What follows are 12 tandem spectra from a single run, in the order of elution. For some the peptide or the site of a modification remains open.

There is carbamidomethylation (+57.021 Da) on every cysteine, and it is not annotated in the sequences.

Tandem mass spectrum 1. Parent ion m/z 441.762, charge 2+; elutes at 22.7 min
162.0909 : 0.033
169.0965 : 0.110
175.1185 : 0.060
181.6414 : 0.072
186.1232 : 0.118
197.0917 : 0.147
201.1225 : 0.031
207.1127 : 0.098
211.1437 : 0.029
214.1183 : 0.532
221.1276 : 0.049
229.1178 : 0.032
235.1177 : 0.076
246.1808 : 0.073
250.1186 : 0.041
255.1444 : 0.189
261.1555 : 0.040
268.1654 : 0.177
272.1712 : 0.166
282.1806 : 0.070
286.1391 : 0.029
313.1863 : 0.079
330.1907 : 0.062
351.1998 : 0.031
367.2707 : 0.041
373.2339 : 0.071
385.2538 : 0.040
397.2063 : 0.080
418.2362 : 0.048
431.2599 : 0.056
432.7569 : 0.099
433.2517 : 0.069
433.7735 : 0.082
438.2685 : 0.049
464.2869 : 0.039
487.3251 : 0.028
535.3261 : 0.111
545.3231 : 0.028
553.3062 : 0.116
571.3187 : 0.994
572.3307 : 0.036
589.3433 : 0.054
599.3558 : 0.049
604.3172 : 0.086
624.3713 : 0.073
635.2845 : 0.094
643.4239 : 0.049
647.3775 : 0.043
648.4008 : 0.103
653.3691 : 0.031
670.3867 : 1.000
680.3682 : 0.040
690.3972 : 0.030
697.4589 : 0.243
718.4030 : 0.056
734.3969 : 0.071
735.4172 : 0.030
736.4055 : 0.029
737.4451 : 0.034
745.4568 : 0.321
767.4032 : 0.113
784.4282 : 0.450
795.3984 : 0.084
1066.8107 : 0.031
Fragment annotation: y3 +GFK = 351.1998, y4 +L = 464.2869, y5 +A = 535.3261, y5(2+) = 268.1654, y6 +L = 648.4008, y7 +P = 745.4568, y7(2+) = 373.2339, b2 +HP = 235.1177, b6 = 589.3433, b7 +F = 736.4055, b3-H2O = 330.1907, b7-H2O = 718.4030, prec-H2O(2+) = 432.7569, prec-NH3(2+) = 433.2517
Peptide: HPLALGFK [0.99]
Chemical formula: C43H67N11O9; Matched intensity: 17%; From protein: Low affinity vacuolar monovalent cation/H(+) antiporter (VNX1, P42839); Location: 445-452

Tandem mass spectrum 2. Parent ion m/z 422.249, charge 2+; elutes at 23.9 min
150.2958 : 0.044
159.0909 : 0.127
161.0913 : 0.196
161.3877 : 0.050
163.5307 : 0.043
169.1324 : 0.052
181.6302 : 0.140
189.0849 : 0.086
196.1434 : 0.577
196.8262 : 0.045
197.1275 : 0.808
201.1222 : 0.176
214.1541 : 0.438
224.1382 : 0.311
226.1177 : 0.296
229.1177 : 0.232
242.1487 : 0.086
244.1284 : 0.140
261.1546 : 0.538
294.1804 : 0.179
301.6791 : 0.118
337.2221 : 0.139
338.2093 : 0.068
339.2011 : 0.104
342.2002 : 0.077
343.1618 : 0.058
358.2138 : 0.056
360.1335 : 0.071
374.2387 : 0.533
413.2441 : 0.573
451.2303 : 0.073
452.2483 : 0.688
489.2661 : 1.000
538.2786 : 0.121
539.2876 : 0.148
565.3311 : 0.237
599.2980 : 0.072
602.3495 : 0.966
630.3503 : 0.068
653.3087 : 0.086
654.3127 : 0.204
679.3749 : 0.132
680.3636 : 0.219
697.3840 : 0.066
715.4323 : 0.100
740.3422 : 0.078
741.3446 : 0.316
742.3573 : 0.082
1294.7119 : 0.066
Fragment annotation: y2 +NK = 261.1546, y3 +L = 374.2387, y4 +D = 489.2661, y5 +L = 602.3495, y5(2+) = 301.6791, y6 +I = 715.4323, b2 +QI = 242.1487, b6 = 697.3840, y2-NH3 = 244.1284, b2-H2O = 224.1382, b3-H2O = 337.2221, b3-NH3 = 338.2093, b4-H2O = 452.2483, b5-H2O = 565.3311, b6-H2O = 679.3749, b6-NH3 = 680.3636, a2 = 214.1541, prec-H2O(2+) = 413.2441, internal LD-CO = 201.1222, internal LD = 229.1177, internal ILD = 342.2002, internal DLN = 343.1618
Peptide: QILDLNK [0.99]
Chemical formula: C37H66N10O12; Matched intensity: 62%

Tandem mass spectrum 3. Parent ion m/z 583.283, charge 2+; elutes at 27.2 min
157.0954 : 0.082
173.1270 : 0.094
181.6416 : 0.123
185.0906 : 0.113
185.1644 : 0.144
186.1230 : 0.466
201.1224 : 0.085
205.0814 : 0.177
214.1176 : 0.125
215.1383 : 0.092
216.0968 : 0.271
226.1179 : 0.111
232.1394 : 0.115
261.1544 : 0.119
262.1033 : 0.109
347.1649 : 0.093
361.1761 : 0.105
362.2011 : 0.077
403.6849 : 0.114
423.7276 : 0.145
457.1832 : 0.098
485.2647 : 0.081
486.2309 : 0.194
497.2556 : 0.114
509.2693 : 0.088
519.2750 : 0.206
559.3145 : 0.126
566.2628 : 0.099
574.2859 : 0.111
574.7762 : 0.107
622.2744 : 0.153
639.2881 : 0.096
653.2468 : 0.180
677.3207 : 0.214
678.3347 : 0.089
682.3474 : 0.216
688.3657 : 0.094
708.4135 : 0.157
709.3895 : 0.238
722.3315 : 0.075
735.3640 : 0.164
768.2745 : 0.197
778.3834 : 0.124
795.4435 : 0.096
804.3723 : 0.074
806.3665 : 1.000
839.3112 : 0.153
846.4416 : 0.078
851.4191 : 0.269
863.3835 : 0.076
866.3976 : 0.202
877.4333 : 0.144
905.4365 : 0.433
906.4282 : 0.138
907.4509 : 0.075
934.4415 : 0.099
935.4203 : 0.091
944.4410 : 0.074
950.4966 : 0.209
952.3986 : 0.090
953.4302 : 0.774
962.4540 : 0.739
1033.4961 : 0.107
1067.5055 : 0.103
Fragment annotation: y2 +NK = 261.1544, y3 +T = 362.2011, y4 +F = 509.2693, y6 +SI = 709.3895, y7 +H = 846.4416, y7(2+) = 423.7276, y8(2+) +F = 497.2556, b4 = 457.1832, b7 +SIF = 804.3723, b6-H2O = 639.2881, prec-H2O(2+) = 574.2859, prec-NH3(2+) = 574.7762
Peptide: GDFHSIFTNK [0.90]
Chemical formula: C53H76N14O16; Matched intensity: 12%; From protein: Replication factor A protein 1 (RFA1, P22336); Location: 9-18
Probable co-eluting peptide: SQVYEIVDGR, 2+, precursor 583.29. Ions: b2 = 216.0968, y2 = 232.1394, y3 = 347.1649, y5 = 559.3145, y7 = 851.4191, b8 = 934.4415

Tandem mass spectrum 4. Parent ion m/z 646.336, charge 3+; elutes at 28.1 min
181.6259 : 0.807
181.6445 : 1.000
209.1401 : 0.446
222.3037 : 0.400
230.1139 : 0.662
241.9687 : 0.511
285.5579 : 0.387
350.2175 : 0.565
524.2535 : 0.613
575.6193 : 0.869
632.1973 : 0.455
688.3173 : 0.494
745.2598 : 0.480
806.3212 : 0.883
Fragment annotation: y7 = 806.3212, y9(2+) +IK = 524.2535, y12(2+) +NVD = 688.3173, y15(3+) +HVI = 575.6193, b3 +IVH = 350.2175
Peptide: IVHVINVDIKDDDENAK [0.90]
Chemical formula: C83H137N23O30; Matched intensity: 40%; From protein: RNA polymerase II subunit A C-terminal domain phosphatase SSU72 (SSU72, P53538); Location: 136-152

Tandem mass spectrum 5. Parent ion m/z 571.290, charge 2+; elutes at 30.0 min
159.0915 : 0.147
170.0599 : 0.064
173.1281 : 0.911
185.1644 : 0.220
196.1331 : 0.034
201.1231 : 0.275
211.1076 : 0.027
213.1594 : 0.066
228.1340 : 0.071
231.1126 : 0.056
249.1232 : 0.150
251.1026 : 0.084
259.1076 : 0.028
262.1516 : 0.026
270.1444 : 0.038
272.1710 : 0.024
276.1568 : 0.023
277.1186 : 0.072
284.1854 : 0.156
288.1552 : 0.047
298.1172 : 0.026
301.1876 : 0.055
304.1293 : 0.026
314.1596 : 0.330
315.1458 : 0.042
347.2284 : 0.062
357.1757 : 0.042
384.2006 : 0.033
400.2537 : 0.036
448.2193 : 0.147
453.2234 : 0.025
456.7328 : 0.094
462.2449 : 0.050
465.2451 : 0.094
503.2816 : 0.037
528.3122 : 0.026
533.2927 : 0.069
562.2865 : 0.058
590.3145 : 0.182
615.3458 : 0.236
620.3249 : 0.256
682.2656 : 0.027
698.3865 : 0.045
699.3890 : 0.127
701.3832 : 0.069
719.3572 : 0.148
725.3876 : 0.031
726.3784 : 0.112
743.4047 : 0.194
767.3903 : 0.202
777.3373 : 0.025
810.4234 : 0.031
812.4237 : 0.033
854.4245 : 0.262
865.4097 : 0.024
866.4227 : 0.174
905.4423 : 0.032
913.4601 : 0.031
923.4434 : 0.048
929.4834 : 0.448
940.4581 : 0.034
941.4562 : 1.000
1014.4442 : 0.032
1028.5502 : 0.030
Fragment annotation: y2 +EK = 276.1568, y5 +GAV = 503.2816, y6 +S = 590.3145, b9 = 866.4227, prec-H2O(2+) = 562.2865
Peptide: YLSTSSGAVEK [0.90]
Chemical formula: C49H80N12O19; Matched intensity: 6%; From protein: Putative ATP-dependent RNA helicase YLR419W (YLR419W, Q06698); Location: 1227-1237

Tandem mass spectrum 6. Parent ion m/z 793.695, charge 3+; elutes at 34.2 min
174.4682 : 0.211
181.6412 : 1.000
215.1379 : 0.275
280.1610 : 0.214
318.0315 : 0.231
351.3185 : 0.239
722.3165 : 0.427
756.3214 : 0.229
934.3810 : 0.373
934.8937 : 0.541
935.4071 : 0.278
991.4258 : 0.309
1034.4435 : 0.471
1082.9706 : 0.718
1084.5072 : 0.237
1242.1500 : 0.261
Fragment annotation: y16(2+) = 934.3810, y18(2+) +SI = 1034.4435, y19(2+) +P = 1082.9706, y19(3+) = 722.3165, b2 +LT = 215.1379
Peptide: LTPSIYFQHQDEEGNDVSGDK [0.60]

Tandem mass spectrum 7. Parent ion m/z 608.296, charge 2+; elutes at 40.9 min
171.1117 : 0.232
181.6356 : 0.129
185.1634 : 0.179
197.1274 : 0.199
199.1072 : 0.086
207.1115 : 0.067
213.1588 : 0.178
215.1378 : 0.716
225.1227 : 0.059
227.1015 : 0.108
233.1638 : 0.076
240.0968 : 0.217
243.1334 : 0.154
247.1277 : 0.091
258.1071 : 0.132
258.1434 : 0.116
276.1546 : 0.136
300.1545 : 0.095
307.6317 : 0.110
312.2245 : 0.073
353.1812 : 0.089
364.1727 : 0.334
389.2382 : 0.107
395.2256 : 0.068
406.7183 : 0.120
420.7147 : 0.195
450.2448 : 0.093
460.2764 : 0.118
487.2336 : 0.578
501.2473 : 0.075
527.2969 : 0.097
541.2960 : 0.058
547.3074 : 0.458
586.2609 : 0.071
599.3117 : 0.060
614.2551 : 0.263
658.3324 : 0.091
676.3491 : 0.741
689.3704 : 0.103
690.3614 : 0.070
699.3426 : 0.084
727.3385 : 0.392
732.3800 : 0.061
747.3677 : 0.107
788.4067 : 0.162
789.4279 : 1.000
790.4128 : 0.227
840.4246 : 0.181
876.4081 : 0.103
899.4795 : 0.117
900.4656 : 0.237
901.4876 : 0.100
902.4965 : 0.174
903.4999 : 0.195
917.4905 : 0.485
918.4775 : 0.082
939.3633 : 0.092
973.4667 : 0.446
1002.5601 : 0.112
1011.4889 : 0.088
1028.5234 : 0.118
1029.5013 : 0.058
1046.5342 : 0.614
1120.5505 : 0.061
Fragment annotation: y2 +ID = 247.1277, y6 = 747.3677, y7 +E = 876.4081, y8 +P = 973.4667, y8(2+) = 487.2336, b2 +EI = 243.1334, b2-H2O = 225.1227, a2 = 215.1378
Peptide: EIPEYSHLID [0.90]
Chemical formula: C55H82N12O19; Matched intensity: 18%; From protein: Histone acetyltransferase GCN5 (GCN5, Q03330); Location: 430-439

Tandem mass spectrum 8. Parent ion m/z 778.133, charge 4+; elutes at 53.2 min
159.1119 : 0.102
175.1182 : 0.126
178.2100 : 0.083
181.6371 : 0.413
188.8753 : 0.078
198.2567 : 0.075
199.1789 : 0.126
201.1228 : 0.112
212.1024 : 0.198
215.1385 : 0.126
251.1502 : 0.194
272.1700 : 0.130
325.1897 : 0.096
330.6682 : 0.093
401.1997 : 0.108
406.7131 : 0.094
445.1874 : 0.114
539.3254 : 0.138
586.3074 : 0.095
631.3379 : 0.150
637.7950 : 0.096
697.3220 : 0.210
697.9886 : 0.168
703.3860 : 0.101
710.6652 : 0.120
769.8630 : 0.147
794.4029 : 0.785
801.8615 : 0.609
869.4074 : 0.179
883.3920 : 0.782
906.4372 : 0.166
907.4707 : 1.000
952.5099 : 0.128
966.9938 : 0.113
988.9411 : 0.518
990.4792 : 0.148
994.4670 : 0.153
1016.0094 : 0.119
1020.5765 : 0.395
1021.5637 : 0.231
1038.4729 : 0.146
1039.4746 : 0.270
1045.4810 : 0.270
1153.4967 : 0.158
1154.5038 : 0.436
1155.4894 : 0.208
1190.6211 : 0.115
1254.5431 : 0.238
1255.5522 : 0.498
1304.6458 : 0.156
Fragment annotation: y6 = 631.3379, y7 +Y = 794.4029, y9 +LL = 1020.5765, b2 +LH = 251.1502, b14(2+) = 801.8615, b15(2+) +Y = 883.3920, b17(2+) +PN = 988.9411, b18(2+) +L = 1045.4810, b18(3+) = 697.3220, internal LS = 201.1228, internal PN = 212.1024
Peptide: LHDELSDQQHVANDYPNLLLYNADALK [0.90]
Chemical formula: C137H209N37O46; Matched intensity: 37%; From protein: Ubiquitin carboxyl-terminal hydrolase 7 (UBP7, P40453); Location: 715-741

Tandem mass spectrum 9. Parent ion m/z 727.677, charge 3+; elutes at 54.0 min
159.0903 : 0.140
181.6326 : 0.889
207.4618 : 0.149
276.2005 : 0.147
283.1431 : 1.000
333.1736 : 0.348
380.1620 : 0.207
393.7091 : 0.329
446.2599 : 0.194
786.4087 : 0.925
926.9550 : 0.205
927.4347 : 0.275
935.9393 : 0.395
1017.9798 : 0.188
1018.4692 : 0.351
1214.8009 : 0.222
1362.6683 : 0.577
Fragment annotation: y3 +GEK = 333.1736, y4 +L = 446.2599, y7 +PGW = 786.4087, y7(2+) = 393.7091, y12 = 1362.6683, y16(2+) = 935.9393, y16-NH3(2+) = 927.4347, a2 = 283.1431, internal NQH = 380.1620, immonium W = 159.0903
Peptide: FYENQHPFQGFPGWLGEK [0.90]
Chemical formula: C105H137N25O27; Matched intensity: 67%; From protein: Protein MSO1 (MSO1, P53604); Location: 56-73

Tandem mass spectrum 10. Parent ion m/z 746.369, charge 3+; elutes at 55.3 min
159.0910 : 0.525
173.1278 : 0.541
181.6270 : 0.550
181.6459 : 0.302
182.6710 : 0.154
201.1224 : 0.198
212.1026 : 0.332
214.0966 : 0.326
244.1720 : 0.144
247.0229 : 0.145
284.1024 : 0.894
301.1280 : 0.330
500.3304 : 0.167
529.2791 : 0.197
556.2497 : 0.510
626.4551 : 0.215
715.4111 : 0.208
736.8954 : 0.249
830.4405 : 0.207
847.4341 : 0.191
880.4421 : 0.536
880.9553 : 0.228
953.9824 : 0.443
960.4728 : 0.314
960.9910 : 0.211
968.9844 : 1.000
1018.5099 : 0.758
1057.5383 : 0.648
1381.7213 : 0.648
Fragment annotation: y6 = 715.4111, y9 +PNM = 1057.5383, y9(2+) = 529.2791, y12 +PNI = 1381.7213, y17(2+) = 968.9844, b2 +WN = 301.1280, y17-NH3(2+) = 960.4728, b2-NH3 = 284.1024, internal NP = 212.1026, internal PFSSH = 556.2497, immonium W = 159.0910
Peptide: WNPFSSHPNIPNMAEIQVR [0.60]

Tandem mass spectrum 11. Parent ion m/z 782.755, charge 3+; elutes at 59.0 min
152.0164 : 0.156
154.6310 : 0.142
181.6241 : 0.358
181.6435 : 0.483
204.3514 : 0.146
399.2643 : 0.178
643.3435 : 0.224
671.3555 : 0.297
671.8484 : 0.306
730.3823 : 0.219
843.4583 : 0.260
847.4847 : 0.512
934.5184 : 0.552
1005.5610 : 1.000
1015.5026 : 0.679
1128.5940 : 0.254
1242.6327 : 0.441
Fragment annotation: y7 = 847.4847, y8 +S = 934.5184, y9 +A = 1005.5610, b6 = 643.3435, b7 +S = 730.3823, b8 +L = 843.4583, b10 +GD = 1015.5026, b11 +L = 1128.5940, b12 +N = 1242.6327, b13(2+) +V = 671.3555
Peptide: KLSDQASLGDLNVASPLLTFEK [0.90]
Chemical formula: C104H172N26O35; Matched intensity: 72%; From protein: SEH-associated protein 4 (SEA4, P38164); Location: 270-291

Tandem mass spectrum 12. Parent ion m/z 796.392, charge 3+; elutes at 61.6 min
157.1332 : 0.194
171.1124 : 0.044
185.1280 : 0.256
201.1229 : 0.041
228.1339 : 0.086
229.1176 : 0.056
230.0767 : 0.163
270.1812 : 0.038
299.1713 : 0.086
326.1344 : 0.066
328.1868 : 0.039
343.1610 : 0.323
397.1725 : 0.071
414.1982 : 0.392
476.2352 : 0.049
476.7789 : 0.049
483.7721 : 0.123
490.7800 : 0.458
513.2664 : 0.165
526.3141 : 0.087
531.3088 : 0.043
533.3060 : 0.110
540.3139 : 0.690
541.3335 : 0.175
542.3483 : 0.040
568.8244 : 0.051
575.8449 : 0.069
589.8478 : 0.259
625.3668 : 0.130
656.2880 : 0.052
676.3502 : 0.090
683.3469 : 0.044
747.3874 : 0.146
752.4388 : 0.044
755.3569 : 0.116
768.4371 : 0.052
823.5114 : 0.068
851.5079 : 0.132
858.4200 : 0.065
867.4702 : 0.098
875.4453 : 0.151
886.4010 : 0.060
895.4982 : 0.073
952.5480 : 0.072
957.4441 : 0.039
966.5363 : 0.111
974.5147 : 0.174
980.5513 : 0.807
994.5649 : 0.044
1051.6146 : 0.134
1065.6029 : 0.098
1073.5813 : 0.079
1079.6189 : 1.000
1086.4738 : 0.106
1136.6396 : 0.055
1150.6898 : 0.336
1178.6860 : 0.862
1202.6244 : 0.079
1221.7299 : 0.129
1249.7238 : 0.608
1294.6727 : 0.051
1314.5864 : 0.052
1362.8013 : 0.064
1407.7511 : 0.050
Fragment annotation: y4 = 476.2352, y6 +TV = 676.3502, y7 +A = 747.3874, y8 +Q = 875.4453, y9 +V = 974.5147, y10 +V = 1073.5813, y11 +E = 1202.6244, b7 = 656.2880, b8 +V = 755.3569, b9 +M = 886.4010, b11 +AE = 1086.4738, b13 +VE = 1314.5864, y8-NH3 = 858.4200
Peptide: VSADDPAVMAEVEVVQATVEAEK [0.90]
Chemical formula: C101H167N25O39S; Matched intensity: 12%; From protein: Low-affinity glucose transporter HXT4 (HXT4, P32467); Location: 288-310

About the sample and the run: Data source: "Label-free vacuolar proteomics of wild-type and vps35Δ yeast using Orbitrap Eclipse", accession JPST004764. The sample was prepared from Saccharomyces cerevisiae. Vacuole isolation from stationary-phase cells; digestion with the Preomics iST kit; label-free DDA on an Orbitrap Eclipse with FAIMS (-45/-65 V); Proteome Discoverer search against UniProt yeast, 1% FDR. Experimental condition: strain: BY4741; material: isolated vacuoles; genotype: vps35 deletion; time: stationary phase. Digestion of the proteins employed trypsin. Setup: Orbitrap Eclipse, HCD.